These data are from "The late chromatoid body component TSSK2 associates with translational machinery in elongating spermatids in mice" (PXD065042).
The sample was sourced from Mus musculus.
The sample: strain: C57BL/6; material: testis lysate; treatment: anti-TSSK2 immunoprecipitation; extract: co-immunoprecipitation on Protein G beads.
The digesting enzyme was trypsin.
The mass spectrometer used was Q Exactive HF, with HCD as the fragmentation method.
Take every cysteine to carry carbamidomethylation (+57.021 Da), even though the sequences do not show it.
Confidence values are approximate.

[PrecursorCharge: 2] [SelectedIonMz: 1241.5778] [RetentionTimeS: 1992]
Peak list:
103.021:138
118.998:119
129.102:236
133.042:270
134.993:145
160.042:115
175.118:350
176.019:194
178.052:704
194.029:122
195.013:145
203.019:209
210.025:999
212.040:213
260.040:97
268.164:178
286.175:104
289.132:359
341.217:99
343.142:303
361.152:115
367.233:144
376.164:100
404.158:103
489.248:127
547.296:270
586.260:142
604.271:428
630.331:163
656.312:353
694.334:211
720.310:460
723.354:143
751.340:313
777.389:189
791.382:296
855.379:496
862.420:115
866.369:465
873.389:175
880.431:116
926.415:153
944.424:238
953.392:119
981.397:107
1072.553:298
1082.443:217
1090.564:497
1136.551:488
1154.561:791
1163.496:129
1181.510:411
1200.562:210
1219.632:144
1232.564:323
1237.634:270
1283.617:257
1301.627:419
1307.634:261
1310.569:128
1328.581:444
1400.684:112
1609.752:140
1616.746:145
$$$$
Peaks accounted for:
- 175.12: y_1 +R
- 547.30: y_4 +SWV
- 873.39: y_6 +YM[+31.9898]
- 944.42: y_7 +A
- 1154.56: y_9 +PI
- 1301.63: y_10 +F
- 1400.68: y_11 +V
- 361.15: b_3 +LSC
- 489.25: b_4 +K
- 604.27: b_5 +D
- 751.34: b_6 +F
- 866.37: b_7 +D
- 953.39: b_8 +S
- 1082.44: b_9 +E
- 1181.51: b_10 +V
- 1328.58: b_11 +F
- 1609.75: b_14 +PIA
- 855.38: y_6-H2O
- 926.42: y_7-H2O
- 1136.55: y_9-H2O
- 1283.62: y_10-H2O
- 343.14: b_3-H2O
- 586.26: b_5-H2O
- 1163.50: b_10-H2O
- 1310.57: b_11-H2O
- 1232.56: p-H2O 2+
- 289.13: internal CK
- 376.16: internal SCK
- 404.16: internal CKD
- 133.04: imm. C(cam)
Best candidate: LSCKDFDSEVFPIAYM[+31.9898]SWVR
Estimated confidence: 0.80
Alternatives: LSCKDFDSEVFPIAYMSW[+31.9898]VR - 0.05
Source protein: Immunoglobulin heavy variable V15-2 (Ighv15-2, A0A0A6YX72)
Location: 39-58